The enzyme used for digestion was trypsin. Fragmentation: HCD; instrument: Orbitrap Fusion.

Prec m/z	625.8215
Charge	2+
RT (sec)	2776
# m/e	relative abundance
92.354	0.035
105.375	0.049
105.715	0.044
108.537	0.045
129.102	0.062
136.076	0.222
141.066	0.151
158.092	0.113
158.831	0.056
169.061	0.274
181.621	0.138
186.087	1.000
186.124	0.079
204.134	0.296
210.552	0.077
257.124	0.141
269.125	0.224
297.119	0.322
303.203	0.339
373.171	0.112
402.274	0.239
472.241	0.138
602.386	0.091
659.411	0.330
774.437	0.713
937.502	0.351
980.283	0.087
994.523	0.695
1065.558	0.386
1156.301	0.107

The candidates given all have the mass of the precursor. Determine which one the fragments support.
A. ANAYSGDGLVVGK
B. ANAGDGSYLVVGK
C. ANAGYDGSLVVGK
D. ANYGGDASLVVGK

C, ANAGYDGSLVVGK. b and y ion matches: 7 for A, 8 for B, 11 for C and 6 for D.

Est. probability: 0.99
Interpreted peaks: y1-H2O at 129.102, immonium Y at 136.076, a2 at 158.092, b2-NH3 at 169.061, b2 at 186.087, y2-H2O at 186.124, y2 at 204.134, b3 at 257.124, b4-NH3 at 297.119, y3 at 303.203, DGSL internal at 373.171, y4 at 402.274, y6 at 602.386, y7 at 659.411, y8 at 774.437, y9 at 937.502, y10 at 994.523, y11 at 1065.558